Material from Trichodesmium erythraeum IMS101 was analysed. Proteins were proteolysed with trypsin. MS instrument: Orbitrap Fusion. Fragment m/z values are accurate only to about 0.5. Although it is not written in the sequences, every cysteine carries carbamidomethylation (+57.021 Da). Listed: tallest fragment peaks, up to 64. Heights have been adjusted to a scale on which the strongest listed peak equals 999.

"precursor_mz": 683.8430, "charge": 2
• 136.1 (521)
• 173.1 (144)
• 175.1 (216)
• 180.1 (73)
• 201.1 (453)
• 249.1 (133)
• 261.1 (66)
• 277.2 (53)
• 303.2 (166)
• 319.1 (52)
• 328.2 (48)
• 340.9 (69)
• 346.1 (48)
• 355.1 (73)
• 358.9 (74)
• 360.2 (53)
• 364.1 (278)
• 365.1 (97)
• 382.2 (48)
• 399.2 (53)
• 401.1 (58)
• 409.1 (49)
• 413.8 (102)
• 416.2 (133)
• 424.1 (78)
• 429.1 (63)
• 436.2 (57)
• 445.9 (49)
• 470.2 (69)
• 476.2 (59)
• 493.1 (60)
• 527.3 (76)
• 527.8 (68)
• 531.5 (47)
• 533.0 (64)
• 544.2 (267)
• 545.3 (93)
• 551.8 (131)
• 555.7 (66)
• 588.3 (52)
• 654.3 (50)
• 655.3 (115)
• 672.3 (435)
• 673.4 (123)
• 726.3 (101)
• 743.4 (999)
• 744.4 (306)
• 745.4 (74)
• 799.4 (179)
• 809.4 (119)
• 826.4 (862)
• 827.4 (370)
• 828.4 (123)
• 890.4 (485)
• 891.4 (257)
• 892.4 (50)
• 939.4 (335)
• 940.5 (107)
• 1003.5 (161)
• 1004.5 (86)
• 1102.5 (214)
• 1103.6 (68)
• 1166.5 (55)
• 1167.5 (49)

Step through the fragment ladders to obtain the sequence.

Neutral precursor mass: 1365.671 Da, from m/z 683.8430 at charge 2+.

Start at 19.018 (water plus a proton) and follow the y series from the C-terminus:
y1 175.1: +156.1 = R
y2 303.2: +128.1 = K/Q
y3 416.2: +113.0 = L/I
y4 544.2: +128.0 = K/Q
y5 672.3: +128.1 = K/Q
y6 743.4: +71.1 = A
y7 890.4: +147.0 = maybe F, or M(+15.99)
y8 1003.5: +113.1 = L/I
y9 1166.5: +163.0 = Y
Whole peptide (MH+) minus the last y ion: 200.2 = a mass that would fit A + E, or L/I + S, or T + V

Series: b; read from: N-terminus; start: a proton (1.007):
b2 201.1: +200.1 = a mass that would fit A + E, or L/I + S, or T + V
b3 364.1: +163.0 = Y

So far the sequence reads [200.1 Da]YL[147.0 Da]A(K/Q)(K/Q)L(K/Q)R, with masses in place of the unread parts. Each L may be isoleucine.

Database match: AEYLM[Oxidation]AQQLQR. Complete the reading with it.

AE accounts for the 200.1 gap (calc. 200.080).
M[Oxidation] accounts for the 147.0 gap (calc. 147.035).
Calculated mass 1365.671 Da; observed 1365.671 Da.

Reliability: 0.99
Ions assigned: 136.1 imm Y; 173.1 a2; 175.1 y1; 201.1 b2; 303.2 y2; 346.1 b3-H2O; 364.1 b3; 365.1 b3+i; 399.2 y3-NH3; 416.2 y3; 527.3 y4-NH3; 544.2 y4; 545.3 y4+i; 654.3 y5-H2O; 655.3 y5-NH3; 672.3 y5; 673.4 y5+i; 726.3 y6-NH3; 743.4 y6; 744.4 y6+i; 890.4 y7; 891.4 y7+i; 1003.5 y8; 1004.5 y8+i; 1166.5 y9; 1167.5 y9+i